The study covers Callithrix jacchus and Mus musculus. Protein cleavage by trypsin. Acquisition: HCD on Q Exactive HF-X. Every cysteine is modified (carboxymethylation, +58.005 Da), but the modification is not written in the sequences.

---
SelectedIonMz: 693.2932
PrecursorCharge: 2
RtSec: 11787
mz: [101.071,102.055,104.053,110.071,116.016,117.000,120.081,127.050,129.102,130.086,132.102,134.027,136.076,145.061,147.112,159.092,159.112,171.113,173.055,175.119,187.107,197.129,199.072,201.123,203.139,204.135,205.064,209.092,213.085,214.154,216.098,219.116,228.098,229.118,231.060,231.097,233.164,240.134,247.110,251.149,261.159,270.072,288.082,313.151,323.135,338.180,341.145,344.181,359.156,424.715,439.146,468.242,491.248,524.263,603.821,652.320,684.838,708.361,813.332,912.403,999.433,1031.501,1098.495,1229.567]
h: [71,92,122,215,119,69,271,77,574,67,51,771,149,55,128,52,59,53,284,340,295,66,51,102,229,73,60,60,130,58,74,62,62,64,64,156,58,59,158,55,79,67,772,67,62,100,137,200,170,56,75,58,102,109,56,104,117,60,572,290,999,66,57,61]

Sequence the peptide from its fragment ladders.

From precursor m/z 693.2932 and charge 2+, the neutral mass comes to 1384.572 Da.

y series from the C-terminal end, starting value H2O + H+ (19.018):
y1 175.119: +156.101 = R
y2 338.180: +163.061 = Y
y3 524.263: +186.083 = W
y4 652.320: +128.057 = Q
y5 813.332: +161.012 = C(+58.01)
y6 912.403: +99.071 = V
y7 999.433: +87.030 = S
y8 1098.495: +99.062 = V
MH+ - last y ion: 287.08 = a gap of unknown composition

With a proton (1.007) as the starting point, the b ladder from the N-terminus reads:
b2 173.055: +172.048 = perhaps D + G (order unknown)
b3 288.082: +115.027 = D

Combined: [172.048 Da]DVSVCQWYR. These steps give only the mass of each gap.

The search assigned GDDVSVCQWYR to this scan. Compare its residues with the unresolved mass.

GD weighs 172.048, for the gap of 172.048.
The whole peptide comes to 1384.572 Da, against 1384.572 measured.

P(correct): 99%
Ions assigned: imm. Q (101.071); imm. Y (136.076); a2 (145.061); imm. W (159.092); b2 (173.055); y1 (175.119); b3-H2O (270.072); b3 (288.082); y2 (338.180); y3 (524.263); y4 (652.320); y5 (813.332); y6 (912.403); y7 (999.433); y8 (1098.495)